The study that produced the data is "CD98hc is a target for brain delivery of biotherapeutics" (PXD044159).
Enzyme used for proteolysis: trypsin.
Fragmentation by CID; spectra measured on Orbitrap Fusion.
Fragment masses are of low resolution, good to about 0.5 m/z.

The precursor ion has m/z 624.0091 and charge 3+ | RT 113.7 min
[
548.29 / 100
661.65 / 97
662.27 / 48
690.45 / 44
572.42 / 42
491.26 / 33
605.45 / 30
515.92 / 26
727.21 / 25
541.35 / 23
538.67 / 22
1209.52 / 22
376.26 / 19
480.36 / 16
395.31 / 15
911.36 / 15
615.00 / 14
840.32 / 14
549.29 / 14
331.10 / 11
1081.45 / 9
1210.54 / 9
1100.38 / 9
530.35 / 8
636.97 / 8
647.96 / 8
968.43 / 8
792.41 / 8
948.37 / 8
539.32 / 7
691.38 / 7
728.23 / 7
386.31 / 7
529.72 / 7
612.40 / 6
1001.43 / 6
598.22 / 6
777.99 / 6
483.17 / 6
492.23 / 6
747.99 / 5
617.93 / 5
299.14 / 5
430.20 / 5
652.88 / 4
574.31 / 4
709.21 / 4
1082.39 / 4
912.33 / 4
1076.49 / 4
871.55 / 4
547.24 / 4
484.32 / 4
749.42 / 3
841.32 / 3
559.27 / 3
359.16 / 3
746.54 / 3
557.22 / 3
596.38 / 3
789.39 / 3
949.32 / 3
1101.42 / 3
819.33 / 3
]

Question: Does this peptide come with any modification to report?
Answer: Yes. To be listed: a TMT 6/10/11-plex tag on K17.

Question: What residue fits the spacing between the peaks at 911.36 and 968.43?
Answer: The spacing of 57.07 matches glycine (G), whose residue mass is 57.02.

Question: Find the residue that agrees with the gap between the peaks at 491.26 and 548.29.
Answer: Difference 57.03, in line with glycine (G) (residue mass 57.02).

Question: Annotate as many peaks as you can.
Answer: y4²⁺ = 331.10, y1-NH3 = 359.16, y1 = 376.26, y5²⁺ = 395.31, b5 = 430.20, y7²⁺ = 480.36, y2 = 491.26, y2 13C = 492.23, y8²⁺ = 515.92, b12²⁺ = 541.35, y3 = 548.29, y3 13C = 549.29, y9²⁺ = 572.42, b7 = 598.22, b13²⁺ = 605.45, y10²⁺ = 636.97, b14²⁺ = 661.65, b15²⁺ = 690.45, b8-H2O = 709.21, b8 = 727.21, b8 13C = 728.23, b16²⁺ = 747.99, y13²⁺ = 749.42, y14²⁺ = 777.99, y5 = 789.39, b9 = 840.32, b9 13C = 841.32, b10 = 911.36, b10 13C = 912.33, b11 = 968.43, b12 = 1081.45, b12 13C = 1082.39, b13 = 1209.52, b13 13C = 1210.54

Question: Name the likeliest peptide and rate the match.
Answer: VSEGGPAEIAGLQIGDK[+229.1629]
ID confidence: 99%
Close rivals: none

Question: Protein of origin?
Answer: Tax1-binding protein 3 (TAX1BP3, O14907), residues 60 to 76.

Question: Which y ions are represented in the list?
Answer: y1, y2, y3, y4, y5, y7, y8, y9, y10, y13 and y14.

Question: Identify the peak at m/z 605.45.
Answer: The peak at m/z 605.45 is assigned to b13²⁺, which represents the first 13 residues (VSEGGPAEIAGLQ), charge 2+.